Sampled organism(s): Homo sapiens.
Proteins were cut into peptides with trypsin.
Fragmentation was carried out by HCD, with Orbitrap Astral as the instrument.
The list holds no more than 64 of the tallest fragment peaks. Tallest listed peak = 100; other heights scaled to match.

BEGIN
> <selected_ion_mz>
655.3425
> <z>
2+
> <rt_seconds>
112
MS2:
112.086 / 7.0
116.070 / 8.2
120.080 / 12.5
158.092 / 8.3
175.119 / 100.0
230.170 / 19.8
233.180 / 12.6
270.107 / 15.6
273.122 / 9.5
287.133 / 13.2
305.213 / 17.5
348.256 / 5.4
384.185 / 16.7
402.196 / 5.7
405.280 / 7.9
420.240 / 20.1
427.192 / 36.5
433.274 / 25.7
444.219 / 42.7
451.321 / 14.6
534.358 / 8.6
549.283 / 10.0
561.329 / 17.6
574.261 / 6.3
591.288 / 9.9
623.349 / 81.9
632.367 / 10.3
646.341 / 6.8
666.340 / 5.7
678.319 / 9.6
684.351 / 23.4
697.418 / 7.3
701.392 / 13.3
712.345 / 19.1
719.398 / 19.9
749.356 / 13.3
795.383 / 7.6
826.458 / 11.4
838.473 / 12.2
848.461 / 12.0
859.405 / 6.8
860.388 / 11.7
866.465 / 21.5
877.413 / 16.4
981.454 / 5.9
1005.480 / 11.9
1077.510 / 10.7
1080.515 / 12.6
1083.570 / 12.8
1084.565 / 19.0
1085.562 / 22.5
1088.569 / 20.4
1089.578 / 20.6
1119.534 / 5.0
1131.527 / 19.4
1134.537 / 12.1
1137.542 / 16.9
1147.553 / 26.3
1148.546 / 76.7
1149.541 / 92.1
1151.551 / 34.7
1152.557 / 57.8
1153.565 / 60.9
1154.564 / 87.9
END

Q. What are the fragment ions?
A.
y1 +R: 175.12
y4 +PGD: 444.22
y5 +F: 591.29
y6 +S: 678.32
y7 +A: 749.36
y8 +Q: 877.41
b1 +[TMTpro]-Q: 433.27
b2 +Q: 561.33
b3 +A: 632.37
b4 +S: 719.40
b5 +F: 866.47
y1-17: 158.09
y4-17: 427.19
y5-17: 574.26
y8-18: 859.41
y8-17: 860.39
b4-18: 701.39
b5-18: 848.46
a1: 405.28
a5: 838.47
precursor-18(2+): 646.34
int PGD: 270.11
int QAS: 287.13
immonium R-17: 112.09
immonium F: 120.08
cleaved tag: 305.21

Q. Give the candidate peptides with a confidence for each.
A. [TMTpro]-QQASFPGDR
Probability: 0.99

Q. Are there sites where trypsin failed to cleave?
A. No missed cleavages.